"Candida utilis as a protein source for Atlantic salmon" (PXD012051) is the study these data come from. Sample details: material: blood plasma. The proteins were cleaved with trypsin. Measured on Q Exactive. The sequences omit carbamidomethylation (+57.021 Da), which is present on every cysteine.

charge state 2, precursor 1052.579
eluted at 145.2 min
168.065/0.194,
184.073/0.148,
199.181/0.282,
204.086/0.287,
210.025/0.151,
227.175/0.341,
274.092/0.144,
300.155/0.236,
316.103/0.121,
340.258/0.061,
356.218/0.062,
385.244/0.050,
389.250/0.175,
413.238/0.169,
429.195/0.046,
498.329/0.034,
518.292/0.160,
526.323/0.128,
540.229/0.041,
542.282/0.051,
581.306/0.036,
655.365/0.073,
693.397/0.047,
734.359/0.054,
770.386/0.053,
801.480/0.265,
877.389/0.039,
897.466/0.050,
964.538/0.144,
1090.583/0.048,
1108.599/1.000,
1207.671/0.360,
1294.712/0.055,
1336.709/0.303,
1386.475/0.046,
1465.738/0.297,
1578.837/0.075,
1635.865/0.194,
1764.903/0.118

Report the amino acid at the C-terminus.
Arginine, R.

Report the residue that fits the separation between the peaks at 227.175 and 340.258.
Delta = 113.083; match: leucine or isoleucine (L/I) (residue mass 113.084).

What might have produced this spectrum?
LIIEGLEEVGSYGLLELTR
How sure: 0.99
Next best: none found

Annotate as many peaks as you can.
199.181	a_2
227.175	b_2
300.155	int IEG
340.258	b_3
356.218	int IIE
389.250	y_3
413.238	int IIEG
429.195	int EGLE
498.329	a_5
518.292	y_4
526.323	b_5
801.480	y_7
964.538	y_8
1090.583	y_10-H2O
1108.599	y_10
1207.671	y_11
1336.709	y_12
1465.738	y_13
1578.837	y_14
1635.865	y_15
1764.903	y_16

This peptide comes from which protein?
Beta-Ala-His dipeptidase (CNDP1, B5X118), residues 158 to 176.

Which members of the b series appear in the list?
b2, b3 and b5.